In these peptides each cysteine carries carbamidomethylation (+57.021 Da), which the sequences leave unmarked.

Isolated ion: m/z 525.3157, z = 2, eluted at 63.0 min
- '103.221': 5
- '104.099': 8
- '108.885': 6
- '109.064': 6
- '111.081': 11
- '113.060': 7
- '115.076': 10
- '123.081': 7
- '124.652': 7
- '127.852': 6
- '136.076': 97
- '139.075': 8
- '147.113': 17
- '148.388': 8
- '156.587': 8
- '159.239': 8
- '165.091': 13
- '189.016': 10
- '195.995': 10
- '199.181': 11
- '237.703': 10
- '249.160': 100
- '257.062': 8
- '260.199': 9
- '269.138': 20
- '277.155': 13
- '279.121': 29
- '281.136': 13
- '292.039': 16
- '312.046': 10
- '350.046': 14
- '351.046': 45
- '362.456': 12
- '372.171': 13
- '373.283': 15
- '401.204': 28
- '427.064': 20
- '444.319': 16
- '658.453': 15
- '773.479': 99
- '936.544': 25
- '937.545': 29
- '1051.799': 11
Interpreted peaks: 147.113 is y1, 260.199 is y2, 373.283 is y3, 444.319 is y4, 658.453 is y6, 773.479 is y7, 936.544 is y8, 277.155 is b2, 249.160 is a2, 401.204 is int(DTIA), 136.076 is Imm-Y, 937.545 is y8 isotope
Interpretation: LYDTIALLK
Reliability: 0.99
Mods: none
Precursor mass error: -0.0 ppm
Explained intensity: 56%
Backbone bonds with an ion: 7 of 8
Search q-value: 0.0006
Protein: LCCL domain-containing protein (PBANKA_1300700, A0A509API0)
Organism: Plasmodium berghei
Observed mass: 1048.617 Da
Stretches of unproven order: T4-I5

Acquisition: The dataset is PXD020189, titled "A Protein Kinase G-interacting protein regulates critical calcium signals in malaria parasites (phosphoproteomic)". The specimen is from Plasmodium berghei ANKA. The study examines how the cGMP-dependent protein kinase PKG controls calcium signals in malaria parasites through its partner protein ICM1. Phosphoproteomic analysis in Plasmodium berghei gametocytes maps a densely phosphorylated ICM1 region whose phosphorylation depends on PKG activity. Recorded for this sample: strain: ANKA. The proteins had been digested by trypsin. Analysis was carried out on Orbitrap Fusion Lumos.